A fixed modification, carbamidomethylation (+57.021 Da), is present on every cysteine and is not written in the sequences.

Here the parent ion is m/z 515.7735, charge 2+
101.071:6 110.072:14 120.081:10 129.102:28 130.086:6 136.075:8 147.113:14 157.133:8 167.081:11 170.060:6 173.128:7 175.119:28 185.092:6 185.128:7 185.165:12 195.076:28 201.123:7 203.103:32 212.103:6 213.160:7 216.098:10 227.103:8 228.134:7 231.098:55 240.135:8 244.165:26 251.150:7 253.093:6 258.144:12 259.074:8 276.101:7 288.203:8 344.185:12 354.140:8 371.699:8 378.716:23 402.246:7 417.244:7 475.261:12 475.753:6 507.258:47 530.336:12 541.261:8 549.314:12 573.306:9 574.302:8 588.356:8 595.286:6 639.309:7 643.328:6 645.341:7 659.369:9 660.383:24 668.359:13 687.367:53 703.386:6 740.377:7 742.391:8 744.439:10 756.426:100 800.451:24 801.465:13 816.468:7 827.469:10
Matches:
#1 TELPNSELK, 0.90
Formula: C44H75N11O17; Calculated monoisotopic mass: 1029.5342 Da; Precursor mass error: -1.7 ppm; Bond coverage: 3 of 8; Protein: Sco1-related protein (VC_A0038, Q9KNC7); Residues: 145-153
Matched peaks:
101.071 6 ?
110.072 14 ?
120.081 10 ?
129.102 28 y1-H2O
130.086 6 y1-NH3
136.075 8 ?
147.113 14 y1
157.133 8 ?
167.081 11 ?
170.060 6 ?
173.128 7 ?
175.119 28 ?
185.092 6 ?
185.128 7 ?
185.165 12 ?
195.076 28 ?
201.123 7 ?
203.103 32 a2
212.103 6 ?
213.160 7 ?
216.098 10 ?
227.103 8 ?
228.134 7 ?
231.098 55 b2
240.135 8 ?
244.165 26 ?
251.150 7 ?
253.093 6 ?
258.144 12 ?
259.074 8 ?
276.101 7 ?
288.203 8 ?
344.185 12 b3
354.140 8 ?
371.699 8 ?
378.716 23 ?
402.246 7 ?
417.244 7 ?
475.261 12 ?
475.753 6 ?
507.258 47 prec-NH3++
530.336 12 ?
541.261 8 internal-PNSEL
549.314 12 ?
573.306 9 ?
574.302 8 ?
588.356 8 ?
595.286 6 ?
639.309 7 ?
643.328 6 ?
645.341 7 ?
659.369 9 ?
660.383 24 ?
668.359 13 ?
687.367 53 y6
703.386 6 ?
740.377 7 ?
742.391 8 ?
744.439 10 ?
756.426 100 ?
800.451 24 y7
801.465 13 ?
816.468 7 ?
827.469 10 ?

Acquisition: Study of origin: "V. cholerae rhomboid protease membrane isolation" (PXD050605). The material is from Vibrio cholerae O1 biovar El Tor str. N16961. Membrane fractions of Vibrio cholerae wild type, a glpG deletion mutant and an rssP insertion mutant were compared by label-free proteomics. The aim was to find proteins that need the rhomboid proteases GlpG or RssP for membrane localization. Conditions of this sample: strain: N16961; material: membrane fraction; fraction: gel band 10. The protein sample was treated with trypsin for digestion. Note that the instrument was Orbitrap Fusion Lumos.